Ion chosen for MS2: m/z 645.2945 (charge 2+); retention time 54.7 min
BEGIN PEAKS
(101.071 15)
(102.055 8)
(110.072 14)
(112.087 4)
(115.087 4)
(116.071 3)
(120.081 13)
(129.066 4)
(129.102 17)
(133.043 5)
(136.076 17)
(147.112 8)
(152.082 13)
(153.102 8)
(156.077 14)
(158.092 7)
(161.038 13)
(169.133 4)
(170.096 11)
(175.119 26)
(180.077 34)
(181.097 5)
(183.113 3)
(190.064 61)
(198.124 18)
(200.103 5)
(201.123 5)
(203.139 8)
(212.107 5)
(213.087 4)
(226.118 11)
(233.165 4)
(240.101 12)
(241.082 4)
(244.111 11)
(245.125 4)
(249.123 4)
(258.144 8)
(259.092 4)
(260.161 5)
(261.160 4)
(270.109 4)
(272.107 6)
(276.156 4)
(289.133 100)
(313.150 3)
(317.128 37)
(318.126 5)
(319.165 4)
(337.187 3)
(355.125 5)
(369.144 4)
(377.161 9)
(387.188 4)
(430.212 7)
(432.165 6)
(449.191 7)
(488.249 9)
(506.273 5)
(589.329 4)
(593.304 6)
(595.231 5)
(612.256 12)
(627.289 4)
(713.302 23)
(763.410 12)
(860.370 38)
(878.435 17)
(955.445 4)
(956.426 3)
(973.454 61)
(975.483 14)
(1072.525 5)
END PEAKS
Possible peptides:
1. [Carbamidomethyl]-C[Carbamidomethyl]VLFTYGGC[Carbamidomethyl]R (moderate, 75%)
Precursor neutral mass: 1288.574 Da
Fragment ions:
Imm-R-NH3 112.087
Imm-F 120.081
Imm-C(cam) 133.043
Imm-Y 136.076
y1-NH3+ 158.092
y1+ 175.119
a1+ 190.064
int. LF-CO 233.165
int. FT 249.123
int. LF 261.160
a2+ 289.133
b2+ 317.128
y2-NH3+ 318.126
b3+ 430.212
y4-NH3+ 432.165
y4+ 449.191
y5-NH3+ 595.231
y5+ 612.256
y6+ 713.302
y7+ 860.370
y8-NH3+ 956.426
y8+ 973.454
y9+ 1072.525

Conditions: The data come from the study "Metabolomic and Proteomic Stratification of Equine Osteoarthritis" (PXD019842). Sample species: Equus caballus. Sample conditions: material: synovial fluid; extract: ProteoMiner depleted. The proteins had been digested by trypsin. Which instrument? Q Exactive.